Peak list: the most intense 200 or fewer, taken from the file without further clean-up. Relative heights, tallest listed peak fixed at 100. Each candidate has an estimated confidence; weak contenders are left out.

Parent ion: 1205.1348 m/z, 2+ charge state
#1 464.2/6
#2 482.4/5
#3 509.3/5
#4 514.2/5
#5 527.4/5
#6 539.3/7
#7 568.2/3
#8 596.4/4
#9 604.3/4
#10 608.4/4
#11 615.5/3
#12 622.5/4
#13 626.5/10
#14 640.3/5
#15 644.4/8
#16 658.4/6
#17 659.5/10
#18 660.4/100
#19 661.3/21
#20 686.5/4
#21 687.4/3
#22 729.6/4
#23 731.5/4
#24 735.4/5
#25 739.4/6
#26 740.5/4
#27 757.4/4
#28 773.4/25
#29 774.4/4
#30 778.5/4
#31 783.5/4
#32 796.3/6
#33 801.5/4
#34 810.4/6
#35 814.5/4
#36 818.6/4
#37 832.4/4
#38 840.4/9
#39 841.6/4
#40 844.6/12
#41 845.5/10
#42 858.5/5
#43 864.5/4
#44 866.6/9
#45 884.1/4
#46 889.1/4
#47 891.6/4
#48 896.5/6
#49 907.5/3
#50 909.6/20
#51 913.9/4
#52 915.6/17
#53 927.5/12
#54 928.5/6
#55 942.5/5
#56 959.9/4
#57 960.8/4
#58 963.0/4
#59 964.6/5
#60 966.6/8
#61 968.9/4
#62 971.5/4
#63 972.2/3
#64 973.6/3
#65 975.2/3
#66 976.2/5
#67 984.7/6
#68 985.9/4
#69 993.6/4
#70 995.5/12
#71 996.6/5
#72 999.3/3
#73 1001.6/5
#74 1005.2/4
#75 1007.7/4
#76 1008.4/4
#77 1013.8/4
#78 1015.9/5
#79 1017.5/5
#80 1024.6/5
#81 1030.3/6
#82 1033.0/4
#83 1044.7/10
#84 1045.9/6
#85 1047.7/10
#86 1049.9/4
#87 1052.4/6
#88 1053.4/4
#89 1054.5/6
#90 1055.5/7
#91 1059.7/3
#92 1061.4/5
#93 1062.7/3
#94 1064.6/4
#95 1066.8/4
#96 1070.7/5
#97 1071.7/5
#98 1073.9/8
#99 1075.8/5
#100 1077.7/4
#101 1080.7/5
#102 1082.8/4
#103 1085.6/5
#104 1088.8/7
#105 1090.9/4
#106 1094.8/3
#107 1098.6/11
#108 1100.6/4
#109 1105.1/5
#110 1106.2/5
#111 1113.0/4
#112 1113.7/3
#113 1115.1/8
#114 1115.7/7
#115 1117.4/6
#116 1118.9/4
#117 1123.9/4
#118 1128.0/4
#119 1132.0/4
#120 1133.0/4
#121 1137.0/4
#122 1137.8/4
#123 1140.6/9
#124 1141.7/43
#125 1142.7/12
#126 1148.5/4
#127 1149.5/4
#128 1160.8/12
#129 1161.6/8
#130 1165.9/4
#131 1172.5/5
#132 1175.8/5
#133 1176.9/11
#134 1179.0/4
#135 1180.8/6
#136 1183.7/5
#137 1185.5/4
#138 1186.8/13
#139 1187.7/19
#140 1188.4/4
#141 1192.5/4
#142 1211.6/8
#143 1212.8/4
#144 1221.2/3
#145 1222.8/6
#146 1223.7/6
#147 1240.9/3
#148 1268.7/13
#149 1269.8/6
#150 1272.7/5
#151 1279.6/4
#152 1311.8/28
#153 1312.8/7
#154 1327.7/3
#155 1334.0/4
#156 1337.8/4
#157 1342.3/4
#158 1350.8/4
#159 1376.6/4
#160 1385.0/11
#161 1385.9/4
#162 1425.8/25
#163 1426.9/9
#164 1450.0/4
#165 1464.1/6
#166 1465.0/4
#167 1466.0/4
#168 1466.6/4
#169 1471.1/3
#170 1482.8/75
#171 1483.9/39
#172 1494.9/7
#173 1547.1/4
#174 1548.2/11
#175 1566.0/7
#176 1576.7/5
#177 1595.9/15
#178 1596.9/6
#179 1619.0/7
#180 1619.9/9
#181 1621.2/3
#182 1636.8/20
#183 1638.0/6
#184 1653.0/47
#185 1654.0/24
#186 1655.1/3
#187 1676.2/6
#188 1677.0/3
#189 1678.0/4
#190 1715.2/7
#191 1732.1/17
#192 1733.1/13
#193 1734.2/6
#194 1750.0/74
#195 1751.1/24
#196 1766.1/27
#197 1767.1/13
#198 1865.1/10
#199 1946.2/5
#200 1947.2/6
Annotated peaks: 660.4 y6+, 773.4 y7+ +L, 844.6 y8+ +A, 915.6 y9+ +A, 1044.7 y10+ +E, 1141.7 y11+ +P, 1311.8 y13+ +IG, 1425.8 y14+ +N, 1482.8 y15+ +G, 1595.9 y16+ +L, 1653.0 y17+ +G, 1766.1 y18+ +L, 1865.1 y19+ +V, 1047.7 y22++ +GTA, 644.4 b7+, 757.4 b8+ +L, 814.5 b9+ +G, 927.5 b10+ +L, 984.7 b11+ +G, 1098.6 b12+ +N, 1268.7 b14+ +IG, 1494.9 b16+ +PE, 1636.8 b18+ +AA, 1750.0 b19+ +L, 1946.2 b21+ +PV, 527.4 b6-H2O+, 626.5 b7-H2O+, 909.6 b10-H2O+, 966.6 b11-H2O+, 1080.7 b12-H2O+, 1619.0 b18-H2O+, 1619.9 b18-NH3+, 661.3 y6+ iso1, 774.4 y7+ iso1, 928.5 b10+ iso1, 985.9 b11+ iso1, 1045.9 y10+ iso1, 1142.7 y11+ iso1, 1269.8 b14+ iso1, 1312.8 y13+ iso1, 1426.9 y14+ iso1, 1483.9 y15+ iso1, 1596.9 y16+ iso1, 1638.0 b18+ iso1, 1654.0 y17+ iso1, 1751.1 b19+ iso1, 1767.1 y18+ iso1, 1947.2 b21+ iso1
Peptide candidates:
  VTDGTAVLGLGNIGPEAALPVMEGK [0.99]
Mods: none
Elemental formula: C105H177N27O35S
Calculated monoisotopic mass: 2408.2621 Da
Share of listed intensity explained: 52%
Bond coverage: 15 of 24
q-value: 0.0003
Protein's organism: Bacillus subtilis
Termini: one end was not made by the enzyme
Residues whose order the peaks leave open: V1-D3, G4-A6, I13-G14, P20-V21, M22-K25

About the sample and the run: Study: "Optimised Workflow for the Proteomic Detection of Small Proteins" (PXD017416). The origin of the sample is Bacillus subtilis subsp. subtilis str. 168. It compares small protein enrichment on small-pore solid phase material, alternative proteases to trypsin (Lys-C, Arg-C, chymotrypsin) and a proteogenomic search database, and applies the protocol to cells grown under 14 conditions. Recorded for this sample: strain: 168 trp+; material: cells (intracellular proteins); extract: Arg-C digest; method: LTQ Orbitrap Elite, CID. Enzymatic digestion was performed using trypsin. Precursor fragmentation: CID. Fragment m/z values are accurate only to about 0.5.